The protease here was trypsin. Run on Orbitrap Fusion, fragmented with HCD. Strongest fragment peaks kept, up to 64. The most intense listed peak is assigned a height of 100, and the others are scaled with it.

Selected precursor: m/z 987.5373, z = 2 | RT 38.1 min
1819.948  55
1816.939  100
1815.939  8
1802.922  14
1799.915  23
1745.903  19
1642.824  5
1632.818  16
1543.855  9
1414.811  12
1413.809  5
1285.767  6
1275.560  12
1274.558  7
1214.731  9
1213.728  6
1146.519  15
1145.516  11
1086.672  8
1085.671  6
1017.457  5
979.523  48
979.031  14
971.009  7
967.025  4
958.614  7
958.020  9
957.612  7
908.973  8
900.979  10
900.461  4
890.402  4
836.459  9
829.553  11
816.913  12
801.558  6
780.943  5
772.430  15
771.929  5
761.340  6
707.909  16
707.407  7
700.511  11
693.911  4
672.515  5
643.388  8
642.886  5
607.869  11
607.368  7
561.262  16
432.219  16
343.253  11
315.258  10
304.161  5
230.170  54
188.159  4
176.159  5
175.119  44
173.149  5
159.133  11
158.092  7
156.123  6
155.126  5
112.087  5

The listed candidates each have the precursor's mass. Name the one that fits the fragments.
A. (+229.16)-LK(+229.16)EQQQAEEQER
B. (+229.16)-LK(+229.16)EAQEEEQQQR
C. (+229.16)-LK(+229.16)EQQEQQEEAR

A, which is (+229.16)-LK(+229.16)EQQQAEEQER.

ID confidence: near certain, 99%
Matched peaks: 112.087 [immonium R-NH3]; 158.092 [y1-NH3]; 175.119 [y1]; 230.170 [cleaved tag]; 304.161 [y2]; 315.258 [a1]; 343.253 [b1]; 432.219 [y3]; 561.262 [y4]; 607.368 [b6^2]; 642.886 [b7^2]; 643.388 [b7^2 iso1]; 672.515 [a2]; 700.511 [b2]; 707.407 [b8^2]; 761.340 [y6]; 771.929 [b9^2]; 801.558 [a3]; 829.553 [b3]; 957.612 [b4]; 958.614 [b4 iso1]; 979.031 [p-NH3^2]; 1017.457 [y8]; 1085.671 [b5]; 1145.516 [y9]; 1146.519 [y9 iso1]; 1213.728 [b6]; 1274.558 [y10]; 1413.809 [b8]